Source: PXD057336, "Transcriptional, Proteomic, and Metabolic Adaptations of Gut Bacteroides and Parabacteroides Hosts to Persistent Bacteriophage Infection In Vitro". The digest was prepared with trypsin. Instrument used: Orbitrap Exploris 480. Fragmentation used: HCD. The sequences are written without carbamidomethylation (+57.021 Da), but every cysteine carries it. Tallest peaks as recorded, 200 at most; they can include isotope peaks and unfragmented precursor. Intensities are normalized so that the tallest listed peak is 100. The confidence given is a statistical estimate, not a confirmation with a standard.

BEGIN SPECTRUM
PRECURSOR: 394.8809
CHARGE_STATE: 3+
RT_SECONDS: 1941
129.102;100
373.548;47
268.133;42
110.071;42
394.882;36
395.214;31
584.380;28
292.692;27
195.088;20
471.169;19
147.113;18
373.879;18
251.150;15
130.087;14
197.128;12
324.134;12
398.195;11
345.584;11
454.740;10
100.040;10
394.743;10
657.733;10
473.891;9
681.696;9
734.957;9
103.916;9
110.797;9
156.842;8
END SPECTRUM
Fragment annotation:
immonium H 110.07
y1-H2O+ 129.10
y1-NH3+ 130.09
y1+ 147.11
b2+ 195.09
internal PV 197.13
y5++ 292.69
b3+ 324.13
parent-CH4SO+++ 373.55
parent-CH4SO+++ isotope 373.88
parent+++ 394.88
parent+++ isotope 395.21
b7++ 398.20
b8++ 454.74
b4+ 471.17
y5+ 584.38
Peptide call: HGEM(+15.99)KPVIQK
Confidence: almost certain, 99%
Modifications: oxidation on M4; Mass error: -1.5 ppm; Share of listed intensity explained: 75%; Backbone bonds with an ion: 7 of 9; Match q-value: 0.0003; Residues the ladder does not order: H1-G2, P6-V7